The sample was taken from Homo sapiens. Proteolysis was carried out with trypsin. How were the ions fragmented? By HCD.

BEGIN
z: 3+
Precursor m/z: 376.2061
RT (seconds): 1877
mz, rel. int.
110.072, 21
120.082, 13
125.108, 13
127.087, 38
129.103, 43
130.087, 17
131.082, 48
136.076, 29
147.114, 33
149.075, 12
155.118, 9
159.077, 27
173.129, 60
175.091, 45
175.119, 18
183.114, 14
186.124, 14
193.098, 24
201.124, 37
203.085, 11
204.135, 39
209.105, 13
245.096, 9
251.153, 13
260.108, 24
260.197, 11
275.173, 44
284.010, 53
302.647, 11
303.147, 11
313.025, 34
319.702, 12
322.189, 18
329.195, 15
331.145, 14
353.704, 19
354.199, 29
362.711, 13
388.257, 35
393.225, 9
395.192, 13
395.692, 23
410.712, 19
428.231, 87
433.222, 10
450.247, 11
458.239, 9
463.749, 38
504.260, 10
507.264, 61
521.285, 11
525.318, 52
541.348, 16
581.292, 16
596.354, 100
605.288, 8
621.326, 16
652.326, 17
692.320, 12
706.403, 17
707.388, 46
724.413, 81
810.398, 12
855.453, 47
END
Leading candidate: LSAMQAHLAGK
Probability correct: 0.99
Modified residues: none
Formula: C48H83N15O14S
Theoretical neutral mass: 1125.5965 Da
Precursor error: +0.0 ppm
Cleavages seen: 10 of 10
Taxon: Homo sapiens
Measured neutral mass: 1125.596 Da
Order not shown by the fragments: none
Matched peaks: y1 (147.11), y2 (204.14), y3 (275.17), y4 (388.26), y5 (525.32), y6 (596.35), y7 (724.41), y7^2 (362.71), y8 (855.45), y8^2 (428.23), y9^2 (463.75), y10^2 (507.26), b2 (201.12), y1-18 (129.10), y1-17 (130.09), y2-18 (186.12), y7-17 (707.39), y7-17^2 (354.20), b2-18 (183.11), a2 (173.13), SA-28 internal (131.08), SA internal (159.08), AM-28 internal (175.09), AM internal (203.09), AH internal (209.11), HL internal (251.15), MQ internal (260.11), AHL internal (322.19), AMQ internal (331.15), AHLA internal (393.23), QAHL internal (450.25), immonium H (110.07)